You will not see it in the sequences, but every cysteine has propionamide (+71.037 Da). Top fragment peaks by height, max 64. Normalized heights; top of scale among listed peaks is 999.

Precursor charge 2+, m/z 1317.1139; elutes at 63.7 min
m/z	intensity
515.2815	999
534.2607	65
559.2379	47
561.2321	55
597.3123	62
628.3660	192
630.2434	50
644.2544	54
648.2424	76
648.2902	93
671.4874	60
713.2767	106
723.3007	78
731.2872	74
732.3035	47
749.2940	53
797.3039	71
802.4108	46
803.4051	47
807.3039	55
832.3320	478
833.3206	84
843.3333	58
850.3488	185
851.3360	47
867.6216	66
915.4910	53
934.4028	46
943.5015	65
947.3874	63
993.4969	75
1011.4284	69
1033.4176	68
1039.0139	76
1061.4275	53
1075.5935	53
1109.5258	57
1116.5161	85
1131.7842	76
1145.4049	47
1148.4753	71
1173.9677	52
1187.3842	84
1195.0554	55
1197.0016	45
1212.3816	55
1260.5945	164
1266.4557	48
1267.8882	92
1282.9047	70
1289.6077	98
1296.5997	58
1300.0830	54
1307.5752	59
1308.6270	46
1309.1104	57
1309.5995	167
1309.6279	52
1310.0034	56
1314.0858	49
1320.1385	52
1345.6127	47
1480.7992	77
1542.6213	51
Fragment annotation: 515.28 -> y5; 628.37 -> y6 +I; 802.41 -> y7 +C; 915.49 -> y8 +L; 993.50 -> y19^2; 648.24 -> b7; 749.29 -> b8 +T; 850.35 -> b9 +T; 947.39 -> b10 +P; 1061.43 -> b11 +N; 1148.48 -> b12 +S; 630.24 -> b7-18; 731.29 -> b8-18; 832.33 -> b9-18; 1308.63 -> parent-17^2
Top hit: DSVDSGSTTPNSPVSESALCIPSSPK, 0.90
Formula: C108H177N29O45S
Calculated monoisotopic mass: 2632.2174 Da
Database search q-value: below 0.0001
From protein: Metabotropic glutamate receptor 5 (GRM5, P41594)
Organism: Homo sapiens
Observed mass: 2632.213 Da
Order not shown by the fragments: D1-S7, P13-A18, P22-K26

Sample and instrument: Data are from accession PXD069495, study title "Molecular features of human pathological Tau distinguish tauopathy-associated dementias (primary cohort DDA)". This sample is of Homo sapiens origin. Conditions of this sample: material: cerebral cortex; clinical group: chronic traumatic encephalopathy; extract: sarkosyl-insoluble fraction. Cleaved with trypsin. Run on timsTOF Pro.